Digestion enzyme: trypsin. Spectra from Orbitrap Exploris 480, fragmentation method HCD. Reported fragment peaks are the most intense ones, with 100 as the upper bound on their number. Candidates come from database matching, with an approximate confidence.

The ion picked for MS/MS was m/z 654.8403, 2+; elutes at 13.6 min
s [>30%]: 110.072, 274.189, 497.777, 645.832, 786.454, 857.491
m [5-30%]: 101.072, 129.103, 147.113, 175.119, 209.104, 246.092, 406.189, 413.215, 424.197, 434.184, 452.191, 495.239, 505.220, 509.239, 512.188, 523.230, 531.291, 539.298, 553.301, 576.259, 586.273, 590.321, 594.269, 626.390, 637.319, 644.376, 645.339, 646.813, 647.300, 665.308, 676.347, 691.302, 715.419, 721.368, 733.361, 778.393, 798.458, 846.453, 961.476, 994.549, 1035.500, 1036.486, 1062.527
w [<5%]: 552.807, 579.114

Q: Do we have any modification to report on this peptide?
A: Yes, the peptide carries deamidation on N11.

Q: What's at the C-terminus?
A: Residue: arginine (R).

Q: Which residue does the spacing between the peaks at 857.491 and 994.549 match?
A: gap=137.058; residue=histidine (H); residue mass=137.059

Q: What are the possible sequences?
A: EGQHAAAIAAN(+0.98)VR
Confidence in the match: firm, 99%

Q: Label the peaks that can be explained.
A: 101.072 is imm(Q) | 110.072 is imm(H) | 175.119 is y1 | 209.104 is internal HA | 274.189 is y2 | 424.197 is a4 | 434.184 is b4-H2O | 452.191 is b4 | 497.777 is y10^2 | 505.220 is b5-H2O | 509.239 is b11-H2O^2 | 523.230 is b5 | 531.291 is y5 | 553.301 is y11-NH3^2 | 576.259 is b6-H2O | 590.321 is y12^2 | 594.269 is b6 | 644.376 is y6 | 645.832 is precursor-H2O^2 | 647.300 is b7-H2O | 665.308 is b7 | 715.419 is y7 | 778.393 is b8 | 786.454 is y8 | 857.491 is y9 | 994.549 is y10 | 1035.500 is b11